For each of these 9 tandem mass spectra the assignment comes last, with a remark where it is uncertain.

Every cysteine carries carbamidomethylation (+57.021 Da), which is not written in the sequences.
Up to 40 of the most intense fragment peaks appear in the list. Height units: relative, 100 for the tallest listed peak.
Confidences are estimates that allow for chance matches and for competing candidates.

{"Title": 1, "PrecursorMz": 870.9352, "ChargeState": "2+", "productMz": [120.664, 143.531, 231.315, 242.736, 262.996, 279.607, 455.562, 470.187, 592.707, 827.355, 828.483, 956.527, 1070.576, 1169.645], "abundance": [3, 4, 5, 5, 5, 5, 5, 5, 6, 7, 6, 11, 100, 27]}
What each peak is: 828.483 (y10) | 956.527 (y12) | 1070.576 (y14) | 1169.645 (y15)
Putative peptide: GVDGDGAVGGGAAGALAAAGAR
Est. probability: 0.60
Alternatives: none of these, 0.40

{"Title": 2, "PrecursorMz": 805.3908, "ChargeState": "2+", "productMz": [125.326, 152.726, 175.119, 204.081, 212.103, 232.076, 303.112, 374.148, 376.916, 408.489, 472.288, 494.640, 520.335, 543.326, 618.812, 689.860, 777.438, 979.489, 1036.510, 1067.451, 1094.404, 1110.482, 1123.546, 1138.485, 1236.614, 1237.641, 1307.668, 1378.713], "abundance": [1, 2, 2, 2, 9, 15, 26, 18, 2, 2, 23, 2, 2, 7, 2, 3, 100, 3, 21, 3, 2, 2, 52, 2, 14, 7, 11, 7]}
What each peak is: 175.119 (y1) | 204.081 (a2) | 232.076 (b2) | 303.112 (b3) | 374.148 (b4) | 472.288 (y4) | 543.326 (y5) | 618.812 (y12^2) | 689.860 (y14^2) | 777.438 (y7) | 979.489 (y9) | 1036.510 (y10) | 1067.451 (b11) | 1123.546 (y11) | 1138.485 (b12) | 1236.614 (y12) | 1307.668 (y13) | 1378.713 (y14)
Putative peptide: ACAALSGSDPHAPLSR
Est. probability: 0.99
Mass error: -0.5 ppm | Explained intensity: 91% | Backbone bonds with an ion: 10 of 15 | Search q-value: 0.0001

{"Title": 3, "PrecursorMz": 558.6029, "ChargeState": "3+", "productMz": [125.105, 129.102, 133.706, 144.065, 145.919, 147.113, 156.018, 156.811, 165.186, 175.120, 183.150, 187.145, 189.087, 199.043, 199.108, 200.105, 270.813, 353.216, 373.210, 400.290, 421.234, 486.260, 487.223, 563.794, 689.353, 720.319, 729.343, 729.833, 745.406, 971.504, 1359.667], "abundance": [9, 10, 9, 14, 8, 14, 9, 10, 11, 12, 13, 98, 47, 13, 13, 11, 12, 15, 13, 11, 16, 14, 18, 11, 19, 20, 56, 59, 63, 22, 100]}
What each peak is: 129.102 (y1-H2O) | 147.113 (y1) | 189.087 (a2) | 373.210 (y6^2) | 421.234 (y3) | 486.260 (y8^2) | 487.223 (int. PIM[+15.9949]E) | 745.406 (y6) | 971.504 (y8)
Putative peptide: DTPIM[+15.9949]EPEPQVHHK
Est. probability: 0.90
Mass error: -0.6 ppm | Explained intensity: 29% | Backbone bonds with an ion: 4 of 13 | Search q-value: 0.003

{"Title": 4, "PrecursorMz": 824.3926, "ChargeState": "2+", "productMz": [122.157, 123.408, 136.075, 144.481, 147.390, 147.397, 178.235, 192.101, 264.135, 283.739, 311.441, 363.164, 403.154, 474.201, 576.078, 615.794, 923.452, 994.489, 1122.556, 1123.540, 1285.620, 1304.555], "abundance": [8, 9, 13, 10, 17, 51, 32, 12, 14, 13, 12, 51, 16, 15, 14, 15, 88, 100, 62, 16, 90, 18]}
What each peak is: 136.075 (imm Y) | 363.164 (b3) | 923.452 (y8) | 994.489 (y9) | 1122.556 (y10) | 1285.620 (y11)
Putative peptide: YAQYQAGSFQESLR
Est. probability: 0.90
Mass error: +1.1 ppm | Explained intensity: 60% | Backbone bonds with an ion: 4 of 13 | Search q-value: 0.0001

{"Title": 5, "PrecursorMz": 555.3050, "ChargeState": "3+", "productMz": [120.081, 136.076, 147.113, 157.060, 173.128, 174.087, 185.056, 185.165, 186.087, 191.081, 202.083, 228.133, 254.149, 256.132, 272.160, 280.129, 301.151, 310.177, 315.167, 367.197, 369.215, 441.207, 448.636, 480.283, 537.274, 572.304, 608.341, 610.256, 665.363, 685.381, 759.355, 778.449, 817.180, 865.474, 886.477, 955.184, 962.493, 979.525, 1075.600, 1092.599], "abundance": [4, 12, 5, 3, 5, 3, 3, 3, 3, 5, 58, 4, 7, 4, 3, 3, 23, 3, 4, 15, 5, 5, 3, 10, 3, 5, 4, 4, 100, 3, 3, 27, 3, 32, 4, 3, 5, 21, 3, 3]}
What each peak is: 120.081 (imm F) | 147.113 (y1) | 367.197 (b4-H2O) | 537.274 (y4) | 665.363 (y5) | 778.449 (y6) | 865.474 (y7) | 886.477 (b9)
Putative peptide: IAAEASQKSLKENFK
Est. probability: 0.90
Mass error: -0.5 ppm | Explained intensity: 46% | Backbone bonds with an ion: 5 of 14 | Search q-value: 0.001

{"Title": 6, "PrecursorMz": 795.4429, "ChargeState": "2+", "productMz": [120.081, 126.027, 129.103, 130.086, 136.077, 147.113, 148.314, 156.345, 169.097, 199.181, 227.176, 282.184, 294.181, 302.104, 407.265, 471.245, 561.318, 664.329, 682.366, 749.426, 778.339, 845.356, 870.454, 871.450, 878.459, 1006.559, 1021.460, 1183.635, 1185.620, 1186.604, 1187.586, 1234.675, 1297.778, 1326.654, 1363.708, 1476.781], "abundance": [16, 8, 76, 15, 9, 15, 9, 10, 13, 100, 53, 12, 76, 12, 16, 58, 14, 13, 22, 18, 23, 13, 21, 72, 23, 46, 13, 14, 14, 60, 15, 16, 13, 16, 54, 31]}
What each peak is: 120.081 (imm F) | 129.103 (y1-H2O) | 130.086 (y1-NH3) | 147.113 (y1) | 199.181 (a2) | 227.176 (b2) | 294.181 (y2) | 407.265 (y3) | 471.245 (b4) | 682.366 (y11^2) | 749.426 (y6) | 878.459 (y7) | 1006.559 (y8) | 1183.635 (b10) | 1234.675 (y10) | 1363.708 (y11) | 1476.781 (y12)
Putative peptide: IIEDLKEENVLFK
Est. probability: 0.99
Mass error: +0.0 ppm | Explained intensity: 64% | Backbone bonds with an ion: 10 of 12 | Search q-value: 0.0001

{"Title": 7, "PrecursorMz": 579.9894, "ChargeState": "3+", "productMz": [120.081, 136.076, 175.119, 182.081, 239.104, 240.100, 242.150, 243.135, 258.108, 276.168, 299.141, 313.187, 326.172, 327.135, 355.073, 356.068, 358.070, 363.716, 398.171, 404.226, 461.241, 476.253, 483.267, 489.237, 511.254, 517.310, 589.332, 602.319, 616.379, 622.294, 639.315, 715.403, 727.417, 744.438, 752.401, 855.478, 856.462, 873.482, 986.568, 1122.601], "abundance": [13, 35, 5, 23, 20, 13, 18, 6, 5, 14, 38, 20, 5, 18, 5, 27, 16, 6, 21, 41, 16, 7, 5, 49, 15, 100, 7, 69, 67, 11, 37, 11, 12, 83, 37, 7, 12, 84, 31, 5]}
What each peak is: 136.076 (imm Y) | 175.119 (y1) | 240.100 (int. EQ-H2O) | 242.150 (int. LQ) | 243.135 (int. LE) | 258.108 (int. EQ) | 276.168 (y2) | 299.141 (a2) | 313.187 (int. ALQ) | 327.135 (b2) | 363.716 (y6-H2O^2) | 398.171 (b3) | 404.226 (y3) | 476.253 (int. YALQ) | 511.254 (b4) | 517.310 (y4) | 616.379 (y5) | 622.294 (b5-NH3) | 639.315 (b5) | 727.417 (y6-NH3) | 744.438 (y6) | 752.401 (b6) | 855.478 (y7-H2O) | 856.462 (y7-NH3) | 873.482 (y7) | 986.568 (y8)
Putative peptide: YYALQILEQVIQTR
Est. probability: 0.99
Mass error: +0.1 ppm | Explained intensity: 73% | Backbone bonds with an ion: 12 of 13 | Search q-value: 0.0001

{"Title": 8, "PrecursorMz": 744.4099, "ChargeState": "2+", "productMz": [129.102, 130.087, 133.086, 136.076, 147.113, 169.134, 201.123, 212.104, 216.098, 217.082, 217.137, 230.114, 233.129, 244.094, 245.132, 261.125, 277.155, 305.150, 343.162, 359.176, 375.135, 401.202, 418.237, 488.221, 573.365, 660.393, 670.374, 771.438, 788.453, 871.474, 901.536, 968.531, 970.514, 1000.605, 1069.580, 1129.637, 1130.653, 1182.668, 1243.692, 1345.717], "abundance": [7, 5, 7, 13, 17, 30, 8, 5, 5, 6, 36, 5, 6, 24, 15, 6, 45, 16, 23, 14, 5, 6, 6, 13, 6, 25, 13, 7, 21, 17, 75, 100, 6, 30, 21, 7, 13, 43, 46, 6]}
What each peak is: 129.102 (y1-H2O) | 130.087 (y1-NH3) | 147.113 (y1) | 201.123 (int. SI) | 216.098 (int. QS) | 217.137 (a2) | 244.094 (int. NE) | 245.132 (b2) | 343.162 (int. NEV) | 359.176 (b3) | 375.135 (int. MNE) | 401.202 (int. SIEA) | 488.221 (b4) | 573.365 (y5) | 660.393 (y6) | 788.453 (y7) | 901.536 (y8) | 1000.605 (y9) | 1129.637 (y10) | 1243.692 (y11)
Putative peptide: LMNEVIQSIEAIK
Est. probability: 0.99
Mass error: -0.9 ppm | Explained intensity: 51% | Backbone bonds with an ion: 8 of 12 | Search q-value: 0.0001

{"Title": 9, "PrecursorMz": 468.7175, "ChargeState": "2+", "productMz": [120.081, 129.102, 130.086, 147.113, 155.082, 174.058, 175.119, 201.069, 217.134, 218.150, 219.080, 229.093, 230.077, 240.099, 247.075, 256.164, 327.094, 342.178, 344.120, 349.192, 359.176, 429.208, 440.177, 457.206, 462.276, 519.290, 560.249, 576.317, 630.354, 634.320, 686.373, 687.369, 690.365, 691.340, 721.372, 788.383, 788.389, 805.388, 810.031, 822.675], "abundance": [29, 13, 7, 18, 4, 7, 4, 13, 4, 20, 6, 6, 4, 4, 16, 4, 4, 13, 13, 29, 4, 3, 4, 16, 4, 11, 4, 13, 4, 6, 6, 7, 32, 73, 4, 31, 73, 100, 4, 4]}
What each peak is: 129.102 (y1-H2O) | 130.086 (y1-NH3) | 147.113 (y1) | 218.150 (y2) | 219.080 (a2) | 247.075 (b2) | 342.178 (int. NNL) | 344.120 (int. DNN) | 349.192 (y3) | 359.176 (int. NLM) | 457.206 (int. DNNL) | 462.276 (y4) | 576.317 (y5) | 690.365 (y6) | 805.388 (y7)
Putative peptide: MDNNLMAK
Est. probability: 0.99
Mass error: -0.0 ppm | Explained intensity: 49% | Backbone bonds with an ion: 7 of 7 | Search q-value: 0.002

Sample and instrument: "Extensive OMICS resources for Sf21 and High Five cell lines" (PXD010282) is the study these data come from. Species listed for the study: Spodoptera frugiperda and Trichoplusia ni. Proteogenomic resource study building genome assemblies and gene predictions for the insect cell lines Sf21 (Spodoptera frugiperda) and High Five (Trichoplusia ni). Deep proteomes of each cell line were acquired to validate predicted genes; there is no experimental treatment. Proteolysis: trypsin. These are deconvoluted peaks, so an ion of higher charge, the precursor included, can appear at its 1+ m/z.